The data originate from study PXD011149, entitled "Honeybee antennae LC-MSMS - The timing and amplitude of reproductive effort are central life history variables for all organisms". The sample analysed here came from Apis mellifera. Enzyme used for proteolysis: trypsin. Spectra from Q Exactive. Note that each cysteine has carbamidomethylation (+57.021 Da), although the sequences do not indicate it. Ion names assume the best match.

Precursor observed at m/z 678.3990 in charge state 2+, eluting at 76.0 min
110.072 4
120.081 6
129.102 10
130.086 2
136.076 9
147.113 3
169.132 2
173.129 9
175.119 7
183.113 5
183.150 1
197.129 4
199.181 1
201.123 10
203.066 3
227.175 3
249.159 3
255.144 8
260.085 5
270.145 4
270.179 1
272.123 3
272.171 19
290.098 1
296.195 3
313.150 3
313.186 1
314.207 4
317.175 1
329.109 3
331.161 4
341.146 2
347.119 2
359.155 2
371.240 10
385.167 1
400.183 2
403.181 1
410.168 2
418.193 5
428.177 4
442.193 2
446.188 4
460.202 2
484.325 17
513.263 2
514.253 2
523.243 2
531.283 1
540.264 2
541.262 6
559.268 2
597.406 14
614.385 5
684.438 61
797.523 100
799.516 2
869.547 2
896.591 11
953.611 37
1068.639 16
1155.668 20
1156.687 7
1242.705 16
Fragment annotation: y1 +R = 175.119, y2 +P = 272.171, y3 +V = 371.240, y4 +I = 484.325, y5 +I = 597.406, y6 +S = 684.438, y7 +L = 797.523, y8 +V = 896.591, y9 +G = 953.611, y10 +D = 1068.639, y11 +S = 1155.668, y12 +S = 1242.705, b2 +LS = 201.123, b4 +SD = 403.181, b5 +G = 460.202, b6 +V = 559.268, y2-NH3 = 255.144, b2-H2O = 183.113, b3-H2O = 270.145, b4-H2O = 385.167, b5-H2O = 442.193, b6-H2O = 541.262, a2 = 173.129, int. VP-CO = 169.132, int. VP = 197.129, int. II-CO = 199.181, int. SD = 203.066, int. II = 227.175, int. SDG = 260.085, int. GVL = 270.179, int. DGV = 272.123, int. SSD = 290.098, int. LSI-H2O = 296.195, int. LSI = 314.207, int. SSDG = 347.119, int. SDGV = 359.155
Candidates, best first:
  LSSDGVLSIIVPR (99%)
PTMs: none
Share of listed intensity explained: 81%
Bonds covered: 12 of 12
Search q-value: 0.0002
Protein match: Protein lethal(2)essential for life (724405, A0A7M7GIR4)
Protein positions: 145-157
Protein's organism: Apis mellifera